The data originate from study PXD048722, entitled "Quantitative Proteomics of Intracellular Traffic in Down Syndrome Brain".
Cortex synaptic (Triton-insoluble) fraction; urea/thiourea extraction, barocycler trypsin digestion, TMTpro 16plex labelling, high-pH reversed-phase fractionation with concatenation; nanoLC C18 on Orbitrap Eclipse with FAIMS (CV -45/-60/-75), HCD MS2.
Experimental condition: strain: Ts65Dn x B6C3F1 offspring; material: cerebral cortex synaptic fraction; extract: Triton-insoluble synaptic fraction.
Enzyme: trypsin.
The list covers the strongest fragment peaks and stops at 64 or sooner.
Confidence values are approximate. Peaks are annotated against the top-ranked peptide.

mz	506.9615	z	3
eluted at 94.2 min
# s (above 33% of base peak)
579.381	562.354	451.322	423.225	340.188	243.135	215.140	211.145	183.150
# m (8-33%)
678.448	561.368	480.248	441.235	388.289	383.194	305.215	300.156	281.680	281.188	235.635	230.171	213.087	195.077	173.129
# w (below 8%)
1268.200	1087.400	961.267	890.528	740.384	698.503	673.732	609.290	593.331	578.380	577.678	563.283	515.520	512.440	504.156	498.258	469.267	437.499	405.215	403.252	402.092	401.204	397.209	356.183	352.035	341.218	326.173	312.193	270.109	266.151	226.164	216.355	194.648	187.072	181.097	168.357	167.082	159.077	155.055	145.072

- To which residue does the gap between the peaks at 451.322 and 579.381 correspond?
  The peaks are 128.059 apart, matching glutamine (Q) with residue mass 128.059.

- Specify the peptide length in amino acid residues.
  Its length is 11 residues.

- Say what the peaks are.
  451.322 (y1 +K[TMTpro]); 226.164 (y1²⁺); 579.381 (y2 +Q); 678.448 (y3 +V); 469.267 (y10³⁺); 243.135 (b2 +IE); 300.156 (b3 +G); 401.204 (b4 +T); 498.258 (b5 +P); 740.384 (b7 +LE); 561.368 (y2-H2O); 562.354 (y2-NH3); 281.680 (y2-NH3²⁺); 890.528 (y5-H2O); 383.194 (b4-H2O); 480.248 (b5-H2O); 593.331 (b6-H2O); 215.140 (a2); 159.077 (int GT); 183.150 (int PL-CO); 187.072 (int EG); 211.145 (int PL); 312.193 (int TPL); 340.188 (int PLE); 441.235 (int TPLE); 305.215 (cleaved tag)

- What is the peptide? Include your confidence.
  IEGTPLETVQK[TMTpro] [99%]